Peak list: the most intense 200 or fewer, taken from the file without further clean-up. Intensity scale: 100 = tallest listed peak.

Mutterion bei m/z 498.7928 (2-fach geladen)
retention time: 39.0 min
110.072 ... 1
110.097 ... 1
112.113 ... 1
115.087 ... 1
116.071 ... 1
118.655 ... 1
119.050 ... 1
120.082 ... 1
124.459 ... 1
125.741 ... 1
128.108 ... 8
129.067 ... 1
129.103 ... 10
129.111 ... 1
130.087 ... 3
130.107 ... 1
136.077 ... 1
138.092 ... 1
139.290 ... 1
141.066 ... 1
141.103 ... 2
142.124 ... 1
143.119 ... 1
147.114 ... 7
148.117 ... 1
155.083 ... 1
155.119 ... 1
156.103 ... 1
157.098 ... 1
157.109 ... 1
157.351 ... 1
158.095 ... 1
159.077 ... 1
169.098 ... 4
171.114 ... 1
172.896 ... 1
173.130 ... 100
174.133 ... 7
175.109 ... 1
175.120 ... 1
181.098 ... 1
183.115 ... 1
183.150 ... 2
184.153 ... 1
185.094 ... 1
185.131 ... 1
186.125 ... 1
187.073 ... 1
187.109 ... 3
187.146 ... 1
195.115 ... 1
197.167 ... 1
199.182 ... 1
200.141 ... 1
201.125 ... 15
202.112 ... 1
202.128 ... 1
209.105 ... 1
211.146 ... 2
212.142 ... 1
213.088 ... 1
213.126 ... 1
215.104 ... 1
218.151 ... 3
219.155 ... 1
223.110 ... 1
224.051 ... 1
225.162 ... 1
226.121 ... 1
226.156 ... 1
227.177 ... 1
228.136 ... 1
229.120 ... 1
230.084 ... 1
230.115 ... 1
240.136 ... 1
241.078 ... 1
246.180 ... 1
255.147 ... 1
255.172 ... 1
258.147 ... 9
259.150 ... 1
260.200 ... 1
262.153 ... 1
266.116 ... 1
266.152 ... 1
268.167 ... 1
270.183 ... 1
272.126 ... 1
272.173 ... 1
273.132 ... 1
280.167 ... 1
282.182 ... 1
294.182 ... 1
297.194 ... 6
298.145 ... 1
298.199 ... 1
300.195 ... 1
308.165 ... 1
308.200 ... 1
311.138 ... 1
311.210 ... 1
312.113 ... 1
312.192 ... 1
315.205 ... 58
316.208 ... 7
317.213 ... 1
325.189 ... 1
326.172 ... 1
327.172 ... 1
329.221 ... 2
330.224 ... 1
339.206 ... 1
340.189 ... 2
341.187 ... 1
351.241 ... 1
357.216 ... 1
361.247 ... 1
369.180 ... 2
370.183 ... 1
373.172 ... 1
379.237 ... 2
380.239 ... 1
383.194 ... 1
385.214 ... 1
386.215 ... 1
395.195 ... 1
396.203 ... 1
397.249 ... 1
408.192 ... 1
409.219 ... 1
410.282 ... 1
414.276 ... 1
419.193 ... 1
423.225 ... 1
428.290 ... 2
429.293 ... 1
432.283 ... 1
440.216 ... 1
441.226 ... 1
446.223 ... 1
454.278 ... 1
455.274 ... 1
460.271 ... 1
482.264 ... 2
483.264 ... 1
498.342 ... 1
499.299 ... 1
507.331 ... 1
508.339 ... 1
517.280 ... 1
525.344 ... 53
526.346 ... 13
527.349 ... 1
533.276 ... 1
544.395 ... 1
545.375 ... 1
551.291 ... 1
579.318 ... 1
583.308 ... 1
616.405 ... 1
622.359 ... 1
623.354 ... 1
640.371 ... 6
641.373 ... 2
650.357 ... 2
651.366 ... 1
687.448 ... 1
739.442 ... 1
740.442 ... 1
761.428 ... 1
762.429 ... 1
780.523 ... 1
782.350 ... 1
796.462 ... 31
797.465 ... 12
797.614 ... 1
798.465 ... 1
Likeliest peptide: SIGVDPLPAK, 99%
Mods: none; Chemical formula: C45H77N11O14; Calculated mass: 995.5651 Da; Mass error: +5.9 ppm; Explained intensity: 89%; Bond coverage: 9 of 9; Protein's organism: Homo sapiens; Residues whose order the peaks leave open: none
Peak assignments: 147.114 [y1], 218.151 [y2], 315.205 [y3], 428.290 [y4], 525.344 [y5], 640.371 [y6], 739.442 [y7], 796.462 [y8], 455.274 [y9²⁺], 201.125 [b2], 258.147 [b3], 357.216 [b4], 129.103 [y1-H2O], 130.087 [y1-NH3], 200.141 [y2-H2O], 297.194 [y3-H2O], 410.282 [y4-H2O], 622.359 [y6-H2O], 183.115 [b2-H2O], 240.136 [b3-H2O], 339.206 [b4-H2O], 551.291 [b6-H2O], 761.428 [b8-H2O], 173.130 [a2], 329.221 [a4], 141.103 [internal PA-CO], 143.119 [internal IG-CO], 157.098 [internal GV], 169.098 [internal PA], 171.114 [internal IG], 183.150 [internal PL-CO], 185.094 [internal DP-CO], 187.109 [internal VD-CO], 211.146 [internal PL], 213.088 [internal DP], 215.104 [internal VD], 270.183 [internal IGV], 272.126 [internal GVD], 282.182 [internal LPA], 308.200 [internal PLP], 326.172 [internal DPL], 369.180 [internal GVDP], 379.237 [internal PLPA], 423.225 [internal DPLP], 130.107 [y1-H2O M+1], 148.117 [y1 M+1], 174.133 [a2 M+1], 184.153 [internal PL-CO M+1], 202.128 [b2 M+1], 219.155 [y2 M+1], 259.150 [b3 M+1], 273.132 [internal GVD M+1], 298.199 [y3-H2O M+1], 316.208 [y3 M+1], 317.213 [y3 M+2], 327.172 [internal DPL M+1], 330.224 [a4 M+1], 370.183 [internal GVDP M+1], 380.239 [internal PLPA M+1], 429.293 [y4 M+1], 526.346 [y5 M+1], 527.349 [y5 M+2], 641.373 [y6 M+1], 740.442 [y7 M+1], 797.465 [y8 M+1], 798.465 [y8 M+2]

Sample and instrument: The sample was prepared from Homo sapiens. Note that fragmentation was by HCD.